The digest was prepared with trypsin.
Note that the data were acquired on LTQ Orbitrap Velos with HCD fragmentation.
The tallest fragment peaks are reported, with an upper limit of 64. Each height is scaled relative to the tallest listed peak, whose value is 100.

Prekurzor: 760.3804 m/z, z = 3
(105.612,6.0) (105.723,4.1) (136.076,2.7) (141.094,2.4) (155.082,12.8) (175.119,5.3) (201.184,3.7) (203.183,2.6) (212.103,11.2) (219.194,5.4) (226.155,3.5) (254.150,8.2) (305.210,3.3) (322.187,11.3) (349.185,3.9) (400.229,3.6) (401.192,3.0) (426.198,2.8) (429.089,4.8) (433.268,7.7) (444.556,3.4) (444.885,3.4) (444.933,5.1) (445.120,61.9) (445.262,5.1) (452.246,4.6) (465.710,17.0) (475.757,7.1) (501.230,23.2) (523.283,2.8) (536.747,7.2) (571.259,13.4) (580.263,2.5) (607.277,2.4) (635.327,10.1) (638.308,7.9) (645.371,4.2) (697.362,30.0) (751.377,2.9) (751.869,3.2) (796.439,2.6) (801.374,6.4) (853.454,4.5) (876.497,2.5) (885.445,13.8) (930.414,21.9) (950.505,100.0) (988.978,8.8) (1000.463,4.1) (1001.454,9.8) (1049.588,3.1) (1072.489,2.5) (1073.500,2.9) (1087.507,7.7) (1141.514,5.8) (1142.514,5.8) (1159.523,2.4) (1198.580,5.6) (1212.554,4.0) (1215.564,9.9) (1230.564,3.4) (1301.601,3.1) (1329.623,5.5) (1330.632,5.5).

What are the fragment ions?
950.505 = y9; 697.362 = y6; 930.414 = b5; 155.082 = PG internal; 1001.454 = b6; 254.150 = VPG internal; 638.308 = b3; 475.757 = y9^2+; 801.374 = b4; 1142.514 = b8-H2O isotope; 1141.514 = b8-H2O; 1330.632 = b10 isotope; 1329.623 = b10; 175.119 = y1; 452.246 = b1; 853.454 = y8; 1212.554 = b9-H2O; 349.185 = y6^2+; 400.229 = y3; 1230.564 = b9; 305.210 = tag ion; 1049.588 = y10; 1073.500 = b7 isotope; 426.198 = PAEQ internal; 523.283 = b2; 136.076 = immonium Y; 796.439 = y7; 1072.489 = b7; 1159.523 = b8

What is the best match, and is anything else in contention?
(+304.21)-M(+15.99)ADYEAASAVPGVPAEQPR
Assignment confidence: almost certain